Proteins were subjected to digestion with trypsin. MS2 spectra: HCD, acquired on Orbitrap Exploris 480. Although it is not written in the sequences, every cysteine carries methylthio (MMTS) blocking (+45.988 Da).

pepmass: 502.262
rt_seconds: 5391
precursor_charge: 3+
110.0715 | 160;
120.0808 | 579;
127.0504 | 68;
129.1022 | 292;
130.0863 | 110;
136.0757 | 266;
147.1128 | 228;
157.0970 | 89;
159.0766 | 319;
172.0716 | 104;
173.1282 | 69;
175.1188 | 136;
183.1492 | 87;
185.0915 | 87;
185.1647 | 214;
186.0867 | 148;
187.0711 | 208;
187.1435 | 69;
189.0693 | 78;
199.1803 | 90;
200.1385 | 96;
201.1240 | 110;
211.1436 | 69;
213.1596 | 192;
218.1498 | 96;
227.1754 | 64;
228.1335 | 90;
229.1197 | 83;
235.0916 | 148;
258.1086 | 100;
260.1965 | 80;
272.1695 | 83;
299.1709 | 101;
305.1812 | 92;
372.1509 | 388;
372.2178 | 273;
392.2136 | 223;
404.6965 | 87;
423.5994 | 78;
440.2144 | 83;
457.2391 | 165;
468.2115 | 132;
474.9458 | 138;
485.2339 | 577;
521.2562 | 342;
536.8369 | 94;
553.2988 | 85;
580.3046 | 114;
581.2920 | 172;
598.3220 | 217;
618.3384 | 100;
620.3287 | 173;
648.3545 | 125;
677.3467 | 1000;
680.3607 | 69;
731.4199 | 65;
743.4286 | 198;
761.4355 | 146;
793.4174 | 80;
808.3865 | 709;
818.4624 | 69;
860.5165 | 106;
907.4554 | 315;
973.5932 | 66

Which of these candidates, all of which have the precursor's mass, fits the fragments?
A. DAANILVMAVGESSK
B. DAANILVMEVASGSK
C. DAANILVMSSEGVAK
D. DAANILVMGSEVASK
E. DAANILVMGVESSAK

Answer: E
Counting the matched b and y ions gives 10 for A, 10 for B, 11 for C, 12 for D and 15 for E.

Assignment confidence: 99%
Fragment matches: 129.10 y1-H2O+ | 130.09 y1-NH3+ | 147.11 y1+ | 157.10 GV internal | 159.08 a2+ | 185.16 LV-CO internal | 186.09 AN internal | 187.07 b2+ | 189.07 MG internal | 199.18 IL-CO internal | 200.14 y2-H2O+ | 201.12 y2-NH3+ | 213.16 LV internal | 218.15 y2+ | 227.18 IL internal | 228.13 NI internal | 229.12 VE internal | 258.11 b3+ | 299.17 ANI internal | 305.18 y3+ | 372.15 b4+ | 392.21 y4+ | 404.70 y8++ | 457.24 a5+ | 468.21 b5-NH3+ | 485.23 b5+ | 521.26 y5+ | 580.30 b6-H2O+ | 581.29 b6-NH3+ | 598.32 b6+ | 620.33 y6+ | 677.35 y7+ | 680.36 b7-NH3+ | 808.39 y8+ | 907.46 y9+